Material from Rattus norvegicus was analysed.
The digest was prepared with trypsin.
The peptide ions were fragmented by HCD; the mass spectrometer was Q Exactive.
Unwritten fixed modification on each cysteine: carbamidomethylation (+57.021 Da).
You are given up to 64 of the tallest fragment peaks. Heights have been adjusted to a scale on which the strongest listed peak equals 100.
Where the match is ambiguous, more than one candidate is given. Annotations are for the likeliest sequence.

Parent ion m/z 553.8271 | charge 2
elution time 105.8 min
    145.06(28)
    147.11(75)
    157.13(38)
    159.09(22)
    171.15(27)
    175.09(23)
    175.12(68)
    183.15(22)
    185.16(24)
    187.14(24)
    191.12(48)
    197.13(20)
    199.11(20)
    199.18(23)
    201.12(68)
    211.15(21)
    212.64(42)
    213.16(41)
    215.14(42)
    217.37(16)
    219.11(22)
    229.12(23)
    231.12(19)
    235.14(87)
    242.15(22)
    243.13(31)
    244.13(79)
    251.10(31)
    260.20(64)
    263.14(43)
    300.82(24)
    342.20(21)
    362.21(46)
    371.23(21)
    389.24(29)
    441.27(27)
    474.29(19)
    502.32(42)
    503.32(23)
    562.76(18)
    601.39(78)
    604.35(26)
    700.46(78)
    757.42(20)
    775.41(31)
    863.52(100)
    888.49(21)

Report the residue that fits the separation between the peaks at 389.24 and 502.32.
The peaks are 113.08 apart, matching leucine or isoleucine (L/I) with residue mass 113.08.

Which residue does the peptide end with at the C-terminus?
Lysine, K.

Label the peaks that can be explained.
145.06 b2, 147.11 y1, 244.13 b3, 260.20 y2, 342.20 int VIE, 362.21 int VYV, 371.23 y3-H2O, 389.24 y3, 502.32 y4, 601.39 y5, 700.46 y6, 863.52 y7

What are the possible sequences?
SGVYVVIEIK
ID confidence: 99%

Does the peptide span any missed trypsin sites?
No.

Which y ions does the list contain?
y1, y2, y3, y4, y5, y6 and y7.

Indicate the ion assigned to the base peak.
Ion y7 is the peak at m/z 863.52: the last 7 residues (YVVIEIK), charge 1+.

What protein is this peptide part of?
gamma-glutamylcyclotransferase (Ggct, D3ZPV8), residues 112 to 121.